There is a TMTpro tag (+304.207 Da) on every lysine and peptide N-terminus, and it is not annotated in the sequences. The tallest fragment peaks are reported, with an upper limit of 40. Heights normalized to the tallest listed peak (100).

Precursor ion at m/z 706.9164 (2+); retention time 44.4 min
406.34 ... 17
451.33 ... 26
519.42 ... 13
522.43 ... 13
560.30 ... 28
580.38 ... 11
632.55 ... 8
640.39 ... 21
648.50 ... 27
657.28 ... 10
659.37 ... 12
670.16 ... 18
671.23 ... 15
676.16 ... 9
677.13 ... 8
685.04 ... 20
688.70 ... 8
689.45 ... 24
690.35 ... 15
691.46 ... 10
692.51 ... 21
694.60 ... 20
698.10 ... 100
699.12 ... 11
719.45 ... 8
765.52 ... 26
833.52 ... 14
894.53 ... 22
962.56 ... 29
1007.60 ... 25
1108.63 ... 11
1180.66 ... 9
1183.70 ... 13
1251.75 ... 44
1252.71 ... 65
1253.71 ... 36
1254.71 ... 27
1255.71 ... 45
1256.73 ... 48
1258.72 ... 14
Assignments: 406.34 -> b(1), 451.33 -> y(1), 519.42 -> b(2), 580.38 -> y(2), 648.50 -> b(3), 694.60 -> y(3), 698.10 -> precursor-H2O^2, 719.45 -> b(4), 765.52 -> y(4), 833.52 -> b(5), 894.53 -> y(5), 962.56 -> b(6), 1007.60 -> y(6)
What it could be:
1) TIEANEK (99%)
Molecular formula: C49[13C]14H107N11[15N]4O20
Calculated mass: 1411.8168 Da
Error: +1.0 ppm
Matched intensity: 37%
Backbone bonds with an ion: 6 of 6
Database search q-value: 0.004
Protein match: Pescadillo homolog (CG4364, Q9VL96)
Observed mass: 1411.818 Da

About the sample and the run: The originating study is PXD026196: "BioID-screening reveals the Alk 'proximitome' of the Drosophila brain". Origin (species): Drosophila melanogaster. The study maps proteins in proximity to the receptor tyrosine kinase Alk in the Drosophila larval brain by in vivo proximity labelling with BirA*, TurboID and miniTurbo fused to endogenous Alk via CRISPR/Cas9 knock-in. Biotinylated proteins were enriched on streptavidin and quantified by multiplexed TMTpro LC-MS/MS against control brains. Streptavidin pull-down of biotinylated proteins from larval brains, on-bead LysC/trypsin digestion, TMTpro labelling, high-pH reversed-phase fractionation; nanoLC C18 on Orbitrap Fusion Lumos, data-dependent SPS-MS3 reporter quantitation. Conditions of this sample: material: larval brain; extract: streptavidin pull-down of biotinylated proteins. The proteins were cleaved with trypsin. The spectra come from Orbitrap Fusion Lumos, and fragmentation was by CID. MS2 resolution: low (0.5 m/z tolerance).